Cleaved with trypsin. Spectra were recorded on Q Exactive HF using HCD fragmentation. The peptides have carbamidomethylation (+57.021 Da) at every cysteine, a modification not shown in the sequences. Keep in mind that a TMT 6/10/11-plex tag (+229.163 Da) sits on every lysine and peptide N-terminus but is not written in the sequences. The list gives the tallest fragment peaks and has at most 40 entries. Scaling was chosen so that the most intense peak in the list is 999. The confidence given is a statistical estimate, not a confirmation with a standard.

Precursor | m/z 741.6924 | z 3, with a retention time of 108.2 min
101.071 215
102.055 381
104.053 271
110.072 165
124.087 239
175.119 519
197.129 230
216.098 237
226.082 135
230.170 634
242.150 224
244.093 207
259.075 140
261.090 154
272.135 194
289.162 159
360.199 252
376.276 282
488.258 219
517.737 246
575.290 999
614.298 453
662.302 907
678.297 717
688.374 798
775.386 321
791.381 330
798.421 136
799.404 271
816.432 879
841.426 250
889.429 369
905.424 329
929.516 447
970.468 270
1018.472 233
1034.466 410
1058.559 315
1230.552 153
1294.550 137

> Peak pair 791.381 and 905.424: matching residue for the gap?
The gap is 114.043, which matches asparagine (N), residue mass 114.043.

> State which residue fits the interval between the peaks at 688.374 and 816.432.
The gap equals 128.058 and corresponds to glutamine (Q), which has a residue mass of 128.059.

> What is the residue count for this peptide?
Residue count: 17.

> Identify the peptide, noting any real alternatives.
{"M[Oxidation]EGDLNEMEIQLSQANR": 0.95}

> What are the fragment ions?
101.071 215 Imm-Q
102.055 381 Imm-E
104.053 271 Imm-M
110.072 165 ?
124.087 239 ?
175.119 519 y1
197.129 230 ?
216.098 237 internal SQ
226.082 135 internal NE-H2O
230.170 634 cleaved tag
242.150 224 internal IQ
244.093 207 internal NE
259.075 140 ?
261.090 154 internal EM
272.135 194 y2-NH3
289.162 159 y2
360.199 252 y3
376.276 282 ?
488.258 219 y4
517.737 246 ?
575.290 999 y5
614.298 453 b4-CH4SO
662.302 907 ?
678.297 717 b4
688.374 798 y6
775.386 321 ?
791.381 330 b5
798.421 136 y7-H2O
799.404 271 y7-NH3
816.432 879 y7
841.426 250 b6-CH4SO
889.429 369 ?
905.424 329 b6
929.516 447 y8
970.468 270 b7-CH4SO
1018.472 233 ?
1034.466 410 b7
1058.559 315 y9
1230.552 153 b9-CH4SO
1294.550 137 b9

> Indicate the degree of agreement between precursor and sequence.
Compared with the calculated m/z (741.6910), the error amounts to +2.0 ppm.

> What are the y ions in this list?
y1, y2, y3, y4, y5, y6, y7, y8 and y9.